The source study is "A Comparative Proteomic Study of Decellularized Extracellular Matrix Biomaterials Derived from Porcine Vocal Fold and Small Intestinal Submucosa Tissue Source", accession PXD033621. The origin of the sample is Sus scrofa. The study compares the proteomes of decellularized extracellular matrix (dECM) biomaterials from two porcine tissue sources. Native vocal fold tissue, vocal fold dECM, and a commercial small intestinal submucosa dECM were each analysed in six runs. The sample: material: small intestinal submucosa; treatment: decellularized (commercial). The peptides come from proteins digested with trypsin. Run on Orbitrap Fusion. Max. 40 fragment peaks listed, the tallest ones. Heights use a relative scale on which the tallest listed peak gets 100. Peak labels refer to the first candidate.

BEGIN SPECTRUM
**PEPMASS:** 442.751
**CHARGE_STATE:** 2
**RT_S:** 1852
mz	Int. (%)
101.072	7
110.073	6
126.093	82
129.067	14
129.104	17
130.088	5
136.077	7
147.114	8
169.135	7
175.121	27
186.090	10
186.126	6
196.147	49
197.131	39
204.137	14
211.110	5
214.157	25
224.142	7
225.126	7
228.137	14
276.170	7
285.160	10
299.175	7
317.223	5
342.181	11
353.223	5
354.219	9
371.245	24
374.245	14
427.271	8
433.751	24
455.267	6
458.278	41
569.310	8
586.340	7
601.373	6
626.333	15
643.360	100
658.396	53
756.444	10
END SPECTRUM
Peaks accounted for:
175.121 y1 +R
371.245 y3 +PV
458.278 y4 +S
586.340 y5 +Q
643.360 y6 +G
756.444 y7 +I
299.175 b3 +QIG
354.219 y3-NH3
569.310 y5-NH3
285.160 y5-NH3++
626.333 y6-NH3
224.142 b2-H2O
225.126 b2-NH3
101.072 a1
214.157 a2
433.751 precursor-H2O++
169.135 int(PV-CO)
186.090 int(GQ)
197.131 int(PV)
Assignment: QIGQSPVR
Confidence: confident, 99%
Alternative assignments: -
Modified residues: none
Formula: C37H65N13O12
Explained intensity: 53%
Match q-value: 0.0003